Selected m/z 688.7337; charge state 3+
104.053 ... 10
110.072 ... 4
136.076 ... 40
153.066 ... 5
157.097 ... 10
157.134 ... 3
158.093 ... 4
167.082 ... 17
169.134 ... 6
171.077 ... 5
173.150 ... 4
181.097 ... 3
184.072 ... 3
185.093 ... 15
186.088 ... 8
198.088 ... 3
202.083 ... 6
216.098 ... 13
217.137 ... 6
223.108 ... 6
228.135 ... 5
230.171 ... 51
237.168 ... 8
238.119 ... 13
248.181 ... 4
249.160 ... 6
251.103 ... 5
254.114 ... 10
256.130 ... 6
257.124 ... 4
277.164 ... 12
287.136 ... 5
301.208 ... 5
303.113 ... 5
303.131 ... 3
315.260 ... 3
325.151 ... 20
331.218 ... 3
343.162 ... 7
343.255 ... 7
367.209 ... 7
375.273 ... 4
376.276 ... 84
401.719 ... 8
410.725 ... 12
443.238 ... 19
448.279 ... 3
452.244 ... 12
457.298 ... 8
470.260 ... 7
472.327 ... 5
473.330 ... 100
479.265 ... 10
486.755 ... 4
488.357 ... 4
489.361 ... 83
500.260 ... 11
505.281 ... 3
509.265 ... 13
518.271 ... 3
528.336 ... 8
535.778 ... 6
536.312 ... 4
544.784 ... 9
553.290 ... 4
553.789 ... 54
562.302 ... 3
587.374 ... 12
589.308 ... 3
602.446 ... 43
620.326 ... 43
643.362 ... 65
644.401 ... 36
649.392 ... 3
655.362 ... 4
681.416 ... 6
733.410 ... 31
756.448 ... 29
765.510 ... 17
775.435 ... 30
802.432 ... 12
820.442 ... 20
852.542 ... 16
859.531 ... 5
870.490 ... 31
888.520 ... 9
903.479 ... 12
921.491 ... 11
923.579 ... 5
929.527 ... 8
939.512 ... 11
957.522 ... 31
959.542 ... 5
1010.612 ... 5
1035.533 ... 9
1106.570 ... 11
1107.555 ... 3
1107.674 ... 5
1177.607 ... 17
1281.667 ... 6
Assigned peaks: 376.28 is y1, 489.36 is y2, 602.45 is y3, 765.51 is y4, 852.54 is y5, 923.58 is y6, 1010.61 is y7, 1107.67 is y8, 343.26 is b1, 457.30 is b2, 528.34 is b3, 643.36 is b4, 756.45 is b5, 870.49 is b6, 957.52 is b7, 939.51 is b7-H2O, 1281.67 is b11-H2O, 315.26 is a1, 929.53 is a7, 238.12 is internal PSA-H2O, 256.13 is internal PSA, 343.16 is internal DIN, 136.08 is imm. Y, 230.17 is whole tag
Hits: {"(+229.16)-LNADINSPSASYILK(+229.16)": "confident"}
Mods: a TMT 6/10/11-plex tag on the N-terminus and a TMT 6/10/11-plex tag on K15 | Error: +6.0 ppm | Bond coverage: 14 of 14 | Measured neutral mass: 2063.179 Da
Probably co-isolated: (+229.16)-AFGDLSTNAAIMGNPK(+229.16) [z=3] - 448.28 is b2, 473.33 is y2, 587.37 is y3, 620.33 is b4, 733.41 is b5, 775.44 is y5, 820.44 is b6, 888.52 is y6, 921.49 is b7, 1035.53 is b8, 1106.57 is b9, 1177.61 is b10

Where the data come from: Sampled organism(s): Oreochromis niloticus niloticus. Sample conditions: fraction: 5. Proteolytic enzyme: trypsin. Setup: Q Exactive, HCD.